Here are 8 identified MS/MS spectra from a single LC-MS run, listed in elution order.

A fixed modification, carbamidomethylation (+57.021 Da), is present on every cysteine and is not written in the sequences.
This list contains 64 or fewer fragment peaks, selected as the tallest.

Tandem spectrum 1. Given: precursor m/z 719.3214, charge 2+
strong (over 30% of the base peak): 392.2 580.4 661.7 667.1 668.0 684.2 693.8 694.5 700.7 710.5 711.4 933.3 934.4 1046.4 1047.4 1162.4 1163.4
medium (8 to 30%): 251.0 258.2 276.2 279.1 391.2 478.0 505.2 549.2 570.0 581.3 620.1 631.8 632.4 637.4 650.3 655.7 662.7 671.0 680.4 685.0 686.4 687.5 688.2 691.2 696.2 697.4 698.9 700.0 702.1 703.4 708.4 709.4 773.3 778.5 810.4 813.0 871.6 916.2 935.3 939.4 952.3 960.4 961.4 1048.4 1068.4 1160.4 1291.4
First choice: DYLICSHASDEK
How sure: confident, 99%
Could also be: none found
Ions assigned: 933.3 is y8, 710.5 is p-H2O^2, 1162.4 is b10, 1046.4 is y9, 661.7 is y11^2, 580.4 is y10^2, 934.4 is y8+i, 392.2 is b3, 1163.4 is b10+i, 279.1 is b2, 686.4 is y6, 251.0 is a2, 773.3 is y7, 960.4 is b8, 258.2 is y2-H2O, 276.2 is y2, 549.2 is y5, 505.2 is b4, 391.2 is y3, 961.4 is b8+i, 1291.4 is b11

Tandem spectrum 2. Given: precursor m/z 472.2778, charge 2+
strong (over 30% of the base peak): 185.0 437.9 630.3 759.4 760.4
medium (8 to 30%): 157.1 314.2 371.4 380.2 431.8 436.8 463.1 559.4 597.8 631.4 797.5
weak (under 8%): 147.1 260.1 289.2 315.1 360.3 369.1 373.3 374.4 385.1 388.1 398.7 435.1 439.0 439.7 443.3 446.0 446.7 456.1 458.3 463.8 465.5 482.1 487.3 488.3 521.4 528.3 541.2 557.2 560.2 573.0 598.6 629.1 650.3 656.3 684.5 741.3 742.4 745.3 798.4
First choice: ALEAADILK
How sure: confident, 99%
Could also be: none found
Ions assigned: 759.4 is y7, 760.4 is y7+i, 630.3 is y6, 185.0 is b2, 157.1 is a2, 559.4 is y5, 463.1 is p-H2O^2, 631.4 is y6+i, 314.2 is b3, 436.8 is y8^2, 371.4 is y7-H2O^2, 380.2 is y7^2, 797.5 is b8, 488.3 is y4, 385.1 is b4, 560.2 is y5+i, 456.1 is b5, 260.1 is y2, 656.3 is a7, 541.2 is y5-H2O, 147.1 is y1, 741.3 is y7-H2O, 798.4 is b8+i, 373.3 is y3

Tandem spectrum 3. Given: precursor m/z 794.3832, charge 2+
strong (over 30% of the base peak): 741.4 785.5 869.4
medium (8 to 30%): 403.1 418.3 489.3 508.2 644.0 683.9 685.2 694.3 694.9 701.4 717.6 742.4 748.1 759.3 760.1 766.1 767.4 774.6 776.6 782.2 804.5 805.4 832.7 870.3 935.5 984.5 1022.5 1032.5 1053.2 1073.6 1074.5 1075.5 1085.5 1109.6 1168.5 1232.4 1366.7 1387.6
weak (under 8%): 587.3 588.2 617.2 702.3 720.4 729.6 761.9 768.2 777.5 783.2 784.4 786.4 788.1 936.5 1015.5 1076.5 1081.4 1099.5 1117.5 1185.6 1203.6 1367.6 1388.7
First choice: VTYDSSMDTVAGTLK
How sure: confident, 99%
Could also be: none found
Ions assigned: 785.5 is p-H2O^2, 489.3 is y5, 1022.5 is y10, 1109.6 is y11, 804.5 is y8, 1387.6 is y13, 694.3 is y13^2, 418.3 is y4, 805.4 is y8+i, 935.5 is y9, 588.2 is y6, 1081.4 is b10-H2O, 784.4 is b7, 936.5 is y9+i, 1099.5 is b10, 1388.7 is y13+i

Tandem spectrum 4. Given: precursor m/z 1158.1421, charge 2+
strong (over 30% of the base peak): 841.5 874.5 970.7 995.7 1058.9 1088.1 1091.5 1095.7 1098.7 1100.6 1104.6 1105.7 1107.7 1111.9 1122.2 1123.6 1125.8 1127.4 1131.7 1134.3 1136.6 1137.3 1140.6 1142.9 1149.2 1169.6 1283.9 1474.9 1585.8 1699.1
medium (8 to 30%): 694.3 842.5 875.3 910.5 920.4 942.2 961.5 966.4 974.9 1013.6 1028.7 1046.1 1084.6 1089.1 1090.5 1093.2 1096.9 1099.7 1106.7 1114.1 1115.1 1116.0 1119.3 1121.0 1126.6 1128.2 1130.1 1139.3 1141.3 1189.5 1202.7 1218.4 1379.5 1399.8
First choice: VVSETTLSETVAKEPVAQIVSK
How sure: fairly confident, 90%
Could also be: none found
Ions assigned: 970.7 is y9, 1585.8 is y15, 1169.6 is y11, 841.5 is y8, 1098.7 is y10, 1699.1 is y16, 1474.9 is b14, 1149.2 is p-H2O^2, 1099.7 is y10+i, 842.5 is y8+i

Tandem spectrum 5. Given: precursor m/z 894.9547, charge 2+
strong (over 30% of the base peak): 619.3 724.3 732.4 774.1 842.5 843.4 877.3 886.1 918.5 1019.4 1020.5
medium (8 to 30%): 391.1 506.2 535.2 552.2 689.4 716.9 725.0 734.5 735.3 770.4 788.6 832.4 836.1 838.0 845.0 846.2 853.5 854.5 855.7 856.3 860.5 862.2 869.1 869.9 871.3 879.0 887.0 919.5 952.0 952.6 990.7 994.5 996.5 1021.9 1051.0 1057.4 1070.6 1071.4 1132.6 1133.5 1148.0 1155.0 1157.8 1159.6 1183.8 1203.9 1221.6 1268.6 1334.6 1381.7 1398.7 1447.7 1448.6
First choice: ELVNNSITGEILDSER
How sure: confident, 99%
Could also be: none found
Ions assigned: 1019.4 is y9, 1020.5 is y9+i, 843.4 is y7-H2O or a8, 918.5 is y8, 724.3 is y13^2, 619.3 is y5, 774.1 is y14^2, 732.4 is y6, 886.1 is p-H2O^2, 391.1 is y3, 770.4 is b7, 919.5 is y8+i, 552.2 is b5-H2O, 1132.6 is y10, 506.2 is y4, 853.5 is b8-H2O, 1057.4 is b10, 1447.7 is y13, 1381.7 is b13-NH3, 1448.6 is y13+i, 1398.7 is b13, 854.5 is b8-H2O+i

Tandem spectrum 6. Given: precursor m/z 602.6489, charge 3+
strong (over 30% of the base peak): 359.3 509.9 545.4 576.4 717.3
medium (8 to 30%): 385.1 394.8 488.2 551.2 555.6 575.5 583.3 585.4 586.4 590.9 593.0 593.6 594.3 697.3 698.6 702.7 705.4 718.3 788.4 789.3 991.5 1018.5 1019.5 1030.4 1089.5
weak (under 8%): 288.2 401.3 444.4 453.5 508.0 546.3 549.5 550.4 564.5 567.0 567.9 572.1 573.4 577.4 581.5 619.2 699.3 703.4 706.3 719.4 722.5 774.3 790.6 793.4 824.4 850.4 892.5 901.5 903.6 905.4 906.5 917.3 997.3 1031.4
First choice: YDVDVISLIAPTSEQR
How sure: fairly confident, 90%
Could also be: none found
Ions assigned: 545.4 is b10^2, 717.3 is y6, 509.9 is b9^2, 359.3 is y6^2, 718.3 is y6+i, 394.8 is y7^2, 593.6 is b11^2, 788.4 is y7, 1018.5 is b9, 551.2 is y10^2, 705.4 is b6, 789.3 is y7+i, 1089.5 is b10, 1019.5 is b9+i, 905.4 is b8, 508.0 is y9^2, 901.5 is y8, 774.3 is b7-H2O

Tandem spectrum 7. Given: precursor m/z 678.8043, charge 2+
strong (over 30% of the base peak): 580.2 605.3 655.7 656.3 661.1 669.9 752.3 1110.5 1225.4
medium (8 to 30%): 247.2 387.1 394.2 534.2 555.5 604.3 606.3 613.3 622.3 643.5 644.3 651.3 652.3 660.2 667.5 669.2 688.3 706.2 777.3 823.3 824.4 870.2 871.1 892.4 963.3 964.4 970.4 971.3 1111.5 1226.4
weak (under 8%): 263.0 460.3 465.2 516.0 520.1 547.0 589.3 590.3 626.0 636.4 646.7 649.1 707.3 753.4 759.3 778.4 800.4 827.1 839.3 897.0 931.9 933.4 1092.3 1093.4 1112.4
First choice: DTAVM[Oxidation]ATADAFDL
How sure: fairly confident, 90%
Could also be: DTAVMSTADAFDL (doubtful, 10%)
Ions assigned for the leading candidate: 669.9 is p-H2O^2, 1110.5 is b11, 752.3 is y7, 580.2 is y5, 605.3 is b6, 1225.4 is b12, 651.3 is y6, 823.3 is y8, 970.4 is y9, 706.2 is b7, 963.3 is b10, 1111.5 is b11+i, 777.3 is b8, 892.4 is b9, 534.2 is b5, 247.2 is y2, 387.1 is b4, 606.3 is b6+i, 964.4 is b10+i, 971.3 is y9+i, 394.2 is y3, 688.3 is b7-H2O, 824.4 is y8+i, 1226.4 is b12+i, 1092.3 is b11-H2O, 753.4 is y7+i, 465.2 is y4, 759.3 is b8-H2O, 1093.4 is b11-H2O+i, 778.4 is b8+i, 707.3 is b7+i

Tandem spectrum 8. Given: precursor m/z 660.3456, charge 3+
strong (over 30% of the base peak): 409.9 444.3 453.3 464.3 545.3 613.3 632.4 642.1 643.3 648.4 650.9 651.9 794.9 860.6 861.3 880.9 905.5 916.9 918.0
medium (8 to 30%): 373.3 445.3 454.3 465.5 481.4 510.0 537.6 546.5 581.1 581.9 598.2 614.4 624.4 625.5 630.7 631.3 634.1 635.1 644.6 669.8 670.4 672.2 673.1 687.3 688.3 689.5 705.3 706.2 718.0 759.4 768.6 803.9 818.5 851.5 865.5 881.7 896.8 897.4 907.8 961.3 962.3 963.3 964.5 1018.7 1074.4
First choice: SMTAEEQLAISCLTAILK
How sure: fairly confident, 90%
Could also be: none found
Ions assigned: 916.9 is b17^2, 860.6 is b16^2, 794.9 is y14^2, 905.5 is y8, 545.3 is y5, 453.3 is y8^2, 444.3 is y4, 880.9 is y16^2, 409.9 is y7^2, 481.4 is b9^2, 768.6 is b14^2, 961.3 is b9, 818.5 is y7, 1018.7 is y9, 1074.4 is b10, 537.6 is b10^2, 510.0 is y9^2, 373.3 is y3, 718.0 is b13^2, 962.3 is b9+i, 803.9 is b15^2, 445.3 is y4+i

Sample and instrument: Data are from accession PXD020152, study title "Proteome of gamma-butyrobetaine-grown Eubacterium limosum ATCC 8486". Derived from Eubacterium limosum. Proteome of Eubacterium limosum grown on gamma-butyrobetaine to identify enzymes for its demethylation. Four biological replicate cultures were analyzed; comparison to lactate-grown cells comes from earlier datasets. Protease for the digest: trypsin. For these measurements the instrument was Orbitrap Fusion. Fragment masses are of low resolution, good to about 0.5 m/z.